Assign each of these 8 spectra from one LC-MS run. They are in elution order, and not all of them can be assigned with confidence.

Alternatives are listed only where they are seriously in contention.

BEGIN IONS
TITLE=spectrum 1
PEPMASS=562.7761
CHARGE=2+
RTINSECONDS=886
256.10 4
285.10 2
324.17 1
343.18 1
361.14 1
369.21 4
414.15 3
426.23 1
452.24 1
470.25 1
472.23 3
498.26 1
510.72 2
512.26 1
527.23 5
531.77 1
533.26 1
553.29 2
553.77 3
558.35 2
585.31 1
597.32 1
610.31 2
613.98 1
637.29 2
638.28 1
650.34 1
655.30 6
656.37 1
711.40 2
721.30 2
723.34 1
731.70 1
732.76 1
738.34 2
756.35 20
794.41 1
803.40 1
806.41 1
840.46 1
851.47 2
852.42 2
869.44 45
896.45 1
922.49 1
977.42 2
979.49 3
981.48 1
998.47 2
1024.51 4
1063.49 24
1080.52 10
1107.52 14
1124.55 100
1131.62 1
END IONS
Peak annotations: {"369.21": "b3+", "414.15": "y3+", "452.24": "b4-H2O+", "553.77": "precursor-H2O++", "637.29": "y5-H2O+", "638.28": "y5-NH3+", "655.30": "y5+", "711.40": "b6+", "738.34": "y6-H2O+", "756.35": "y6+", "840.46": "b7+", "852.42": "y7-NH3+", "869.44": "y7+", "979.49": "y8-H2O+", "1124.55": "precursor+"}
Suggested sequence: [Delta:H(2)C(2)]-TQITQIEHE
Reliability: 0.85
Mass error: -11.8 ppm
Stretches of unproven order: T1-Q2, Q5-I6, H8-E9

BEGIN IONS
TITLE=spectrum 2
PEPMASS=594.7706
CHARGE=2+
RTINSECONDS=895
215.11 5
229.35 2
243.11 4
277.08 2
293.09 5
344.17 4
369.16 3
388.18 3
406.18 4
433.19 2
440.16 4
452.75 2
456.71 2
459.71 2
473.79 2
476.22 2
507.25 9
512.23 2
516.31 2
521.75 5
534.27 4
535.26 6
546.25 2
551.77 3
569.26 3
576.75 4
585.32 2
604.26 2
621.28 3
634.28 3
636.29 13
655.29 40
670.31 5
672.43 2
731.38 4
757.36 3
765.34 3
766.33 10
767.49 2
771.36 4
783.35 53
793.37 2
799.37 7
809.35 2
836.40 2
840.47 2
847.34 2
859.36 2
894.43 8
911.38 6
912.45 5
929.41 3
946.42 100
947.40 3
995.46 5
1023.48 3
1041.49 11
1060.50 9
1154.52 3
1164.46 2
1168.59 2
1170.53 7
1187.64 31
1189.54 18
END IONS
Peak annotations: {"388.18": "b3-H2O+", "604.26": "b5-NH3+", "621.28": "b5+", "655.29": "y5+", "731.38": "b6-H2O+", "765.34": "y6-H2O+", "766.33": "y6-NH3+", "783.35": "y6+", "894.43": "b7-H2O+", "912.45": "b7+", "946.42": "y7+", "1023.48": "b8-H2O+", "1041.49": "b8+"}
Suggested sequence: [Acetyl]-SLYQSKYEE
Reliability: 0.80

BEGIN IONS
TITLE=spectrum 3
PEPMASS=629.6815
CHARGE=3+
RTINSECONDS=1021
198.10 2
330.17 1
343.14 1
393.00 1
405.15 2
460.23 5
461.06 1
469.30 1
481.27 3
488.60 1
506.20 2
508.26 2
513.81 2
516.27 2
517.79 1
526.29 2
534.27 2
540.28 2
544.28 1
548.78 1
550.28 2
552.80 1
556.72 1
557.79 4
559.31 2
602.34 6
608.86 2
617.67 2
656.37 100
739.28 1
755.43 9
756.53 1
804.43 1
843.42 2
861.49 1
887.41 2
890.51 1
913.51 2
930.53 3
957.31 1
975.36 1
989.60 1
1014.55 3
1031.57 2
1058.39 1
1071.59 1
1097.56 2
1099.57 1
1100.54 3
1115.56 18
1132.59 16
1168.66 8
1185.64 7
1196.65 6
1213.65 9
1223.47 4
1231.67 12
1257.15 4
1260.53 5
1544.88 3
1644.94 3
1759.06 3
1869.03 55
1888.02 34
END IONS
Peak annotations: {"513.81": "y10++", "516.27": "b10++", "557.79": "b11-H2O++", "559.31": "y5+", "656.37": "y6+", "755.43": "y7+", "804.43": "b7+", "843.42": "b8-H2O+", "861.49": "b17-H2O++", "913.51": "y9+", "1031.57": "b10+", "1115.56": "b11-NH3+", "1132.59": "b11+", "1213.65": "b12-H2O+", "1231.67": "b12+", "1544.88": "y15+"}
Suggested sequence: QDVYKIGGIGTVPVGRVE
Reliability: 0.90
Mass error: -1.8 ppm
Stretches of unproven order: Q1-V3, Y4-G7, V14-E18

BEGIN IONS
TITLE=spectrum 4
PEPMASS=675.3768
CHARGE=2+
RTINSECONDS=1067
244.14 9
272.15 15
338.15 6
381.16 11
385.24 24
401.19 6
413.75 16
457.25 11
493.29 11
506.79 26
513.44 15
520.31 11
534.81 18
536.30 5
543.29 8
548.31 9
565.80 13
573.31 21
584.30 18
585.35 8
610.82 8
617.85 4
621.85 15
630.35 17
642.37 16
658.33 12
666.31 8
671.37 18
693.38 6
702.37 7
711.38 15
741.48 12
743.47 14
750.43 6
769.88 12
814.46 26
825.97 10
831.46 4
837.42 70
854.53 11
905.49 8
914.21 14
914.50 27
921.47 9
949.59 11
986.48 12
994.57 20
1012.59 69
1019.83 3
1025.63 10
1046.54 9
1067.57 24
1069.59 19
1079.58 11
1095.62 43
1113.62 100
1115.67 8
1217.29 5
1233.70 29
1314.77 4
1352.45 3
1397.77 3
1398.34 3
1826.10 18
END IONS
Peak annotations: {"385.24": "b4+", "457.25": "b9++", "506.79": "b10++", "536.30": "y5+", "548.31": "b11-H2O++", "621.85": "b12-H2O++", "814.46": "b8+", "837.42": "y8+", "994.57": "b10-H2O+", "1012.59": "b10+", "1095.62": "b11-H2O+", "1113.62": "b11+"}
Suggested sequence: TGIIKPGM[Oxidation]VVTFA
Reliability: 0.90
Mass error: -2.5 ppm
Stretches of unproven order: T1-I4, P6-M8, F12-A13

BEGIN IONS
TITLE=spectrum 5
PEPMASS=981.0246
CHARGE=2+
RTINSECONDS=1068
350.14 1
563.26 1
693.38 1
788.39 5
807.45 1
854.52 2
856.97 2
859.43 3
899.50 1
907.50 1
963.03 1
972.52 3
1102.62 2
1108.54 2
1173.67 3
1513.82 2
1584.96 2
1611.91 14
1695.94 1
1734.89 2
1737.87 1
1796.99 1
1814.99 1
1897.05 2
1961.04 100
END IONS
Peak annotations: {"563.26": "y5+", "788.39": "y7+", "854.52": "b8+", "856.97": "b16++", "859.43": "y16-NH3++", "907.50": "b17++", "972.52": "precursor-NH3++", "1102.62": "b10+", "1173.67": "b11+", "1611.91": "b15+", "1695.94": "b16-NH3+", "1734.89": "y16+", "1796.99": "b17-NH3+", "1961.04": "precursor+"}
Suggested sequence: IIKPGM[Oxidation]VVTFAPQNVTTE
Reliability: 0.85
Mass error: +0.4 ppm
Stretches of unproven order: K3-V8, T9-F10, P12-Q13, N14-V15

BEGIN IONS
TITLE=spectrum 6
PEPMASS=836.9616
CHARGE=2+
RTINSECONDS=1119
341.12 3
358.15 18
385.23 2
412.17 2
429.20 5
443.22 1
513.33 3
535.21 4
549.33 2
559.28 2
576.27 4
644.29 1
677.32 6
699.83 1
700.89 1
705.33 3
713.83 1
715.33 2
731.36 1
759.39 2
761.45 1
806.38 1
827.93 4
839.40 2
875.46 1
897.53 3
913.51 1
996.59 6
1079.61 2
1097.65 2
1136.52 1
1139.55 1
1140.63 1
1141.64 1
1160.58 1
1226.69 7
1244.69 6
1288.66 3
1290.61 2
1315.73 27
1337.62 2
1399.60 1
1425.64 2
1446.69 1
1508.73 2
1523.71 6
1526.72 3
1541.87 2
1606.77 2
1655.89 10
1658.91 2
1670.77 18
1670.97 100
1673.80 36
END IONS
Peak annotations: {"513.33": "b5+", "549.33": "b11++", "576.27": "y5+", "677.32": "y6+", "875.46": "y8+", "897.53": "b9+", "996.59": "b10+", "1079.61": "b11-H2O+", "1097.65": "b11+", "1160.58": "y11+", "1226.69": "b12-H2O+", "1244.69": "b12+", "1288.66": "y12+", "1315.73": "b13+"}
Suggested sequence: TGIIKPGMVVTFAPQN
Reliability: 0.99
Mass error: +4.1 ppm
Stretches of unproven order: T1-I4, P6-M8, P14-N16

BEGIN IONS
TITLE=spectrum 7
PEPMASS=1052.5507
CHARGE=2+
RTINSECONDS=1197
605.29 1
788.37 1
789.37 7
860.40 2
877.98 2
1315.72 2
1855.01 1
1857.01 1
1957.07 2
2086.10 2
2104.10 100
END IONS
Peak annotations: {"789.37": "y7+", "860.40": "y8+", "877.98": "b17++", "1315.72": "b13+", "1957.07": "b19+", "2104.10": "precursor+"}
Suggested sequence: TGIIKPGMVVTFAPQN[Deamidated]VTTE
Reliability: 0.40
Next best: TGIIKPGMVVTFAPQ[Deamidated]NVTTE (0.20)
The site of the modification is ambiguous.

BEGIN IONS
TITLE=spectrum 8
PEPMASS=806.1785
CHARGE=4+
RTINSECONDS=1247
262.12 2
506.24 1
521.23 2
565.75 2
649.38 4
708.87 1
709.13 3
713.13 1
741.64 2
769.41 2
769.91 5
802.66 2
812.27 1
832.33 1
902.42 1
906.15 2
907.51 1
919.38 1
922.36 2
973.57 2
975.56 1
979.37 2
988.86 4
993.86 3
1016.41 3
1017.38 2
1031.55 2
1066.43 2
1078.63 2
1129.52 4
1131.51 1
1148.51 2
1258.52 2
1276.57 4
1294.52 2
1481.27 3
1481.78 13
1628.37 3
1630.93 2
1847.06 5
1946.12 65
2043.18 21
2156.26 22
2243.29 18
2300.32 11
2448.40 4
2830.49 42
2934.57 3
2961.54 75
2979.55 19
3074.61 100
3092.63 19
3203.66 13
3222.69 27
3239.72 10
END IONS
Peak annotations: {"506.24": "y4+", "649.38": "b18+++", "906.15": "b26+++", "922.36": "y8+", "973.57": "b18++", "979.37": "y9+", "1066.43": "y10+", "1078.63": "b20++", "1258.52": "y12-H2O+", "1276.57": "y12+", "1481.27": "b28++", "1847.06": "b17+", "1946.12": "b18+", "2043.18": "b19+", "2156.26": "b20+", "2243.29": "b21+", "2300.32": "b22+", "2830.49": "b27+", "2961.54": "b28+", "3074.61": "b29+"}
Suggested sequence: VSGFIKKIGYNPKAVPFVPISGFN[Ammonia-loss]GDNMLE
Reliability: 0.25
Next best: VSGFIKKIGYNPKAVPFVPISGFNGDN[Ammonia-loss]MLE (0.10)
The site of the modification is ambiguous.

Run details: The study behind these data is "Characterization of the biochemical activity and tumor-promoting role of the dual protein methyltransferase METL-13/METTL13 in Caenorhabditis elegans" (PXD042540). The sample was prepared from Caenorhabditis elegans. The study tests whether the C. elegans METTL13 ortholog METL-13 methylates elongation factor EEF-1A at the N-terminal G2 and at K55, as the human enzyme does. EEF-1A was enriched from wild-type and metl-13(tm6870) mutant worm extracts, and its methylation was measured by LC-MS/MS. The peptides result from digestion with Glu-C.